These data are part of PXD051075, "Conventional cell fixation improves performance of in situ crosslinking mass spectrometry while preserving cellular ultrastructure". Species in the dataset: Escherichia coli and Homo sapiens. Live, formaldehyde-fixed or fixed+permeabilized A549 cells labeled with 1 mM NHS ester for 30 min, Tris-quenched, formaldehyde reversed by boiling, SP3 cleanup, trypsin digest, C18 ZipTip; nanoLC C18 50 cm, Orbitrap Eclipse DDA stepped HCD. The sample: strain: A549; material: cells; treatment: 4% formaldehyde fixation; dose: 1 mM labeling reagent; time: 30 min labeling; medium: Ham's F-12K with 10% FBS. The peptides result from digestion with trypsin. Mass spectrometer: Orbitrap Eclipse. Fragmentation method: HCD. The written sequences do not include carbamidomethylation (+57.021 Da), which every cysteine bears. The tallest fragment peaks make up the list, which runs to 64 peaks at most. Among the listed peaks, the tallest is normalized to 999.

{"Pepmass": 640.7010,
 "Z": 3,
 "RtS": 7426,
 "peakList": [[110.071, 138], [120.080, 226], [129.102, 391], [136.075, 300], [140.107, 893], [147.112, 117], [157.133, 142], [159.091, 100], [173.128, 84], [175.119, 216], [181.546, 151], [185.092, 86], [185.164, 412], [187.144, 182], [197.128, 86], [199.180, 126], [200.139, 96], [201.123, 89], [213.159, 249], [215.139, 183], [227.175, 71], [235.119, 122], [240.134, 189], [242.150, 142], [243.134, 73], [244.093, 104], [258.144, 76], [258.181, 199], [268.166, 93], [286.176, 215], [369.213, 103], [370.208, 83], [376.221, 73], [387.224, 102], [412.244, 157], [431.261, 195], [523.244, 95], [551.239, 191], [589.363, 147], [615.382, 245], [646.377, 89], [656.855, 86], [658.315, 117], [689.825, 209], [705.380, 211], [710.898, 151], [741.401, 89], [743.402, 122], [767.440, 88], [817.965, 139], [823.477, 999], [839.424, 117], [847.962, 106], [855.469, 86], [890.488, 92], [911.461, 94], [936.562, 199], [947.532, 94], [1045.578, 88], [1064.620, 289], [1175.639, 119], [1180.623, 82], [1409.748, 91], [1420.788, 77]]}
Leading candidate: K(prop)TTIENIQLPHTLLSR 0.90
Mods: propionylation on K1
Molecular formula: C85H146N24O26
Precursor mass error: -1.5 ppm
Intensity explained: 33%
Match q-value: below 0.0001
Protein: DNA replication licensing factor MCM4 (MCM4, P33991)
Organism: Homo sapiens
Order taken from the database: K1-T2, N6-I7, P10-H11, T12-S15
Peak identities: Imm-H (110.071), a1 (157.133), y1 (175.119), a2 (258.181), b2-H2O (268.166), b2 (286.176), b3-H2O (369.213), b3 (387.224), y7++ (412.244), y5 (589.363), y11++ (646.377), y12++ (710.898), y13++ (767.440), y14++ (817.965), y7 (823.477), y8 (936.562), y9 (1064.620), y12 (1420.788)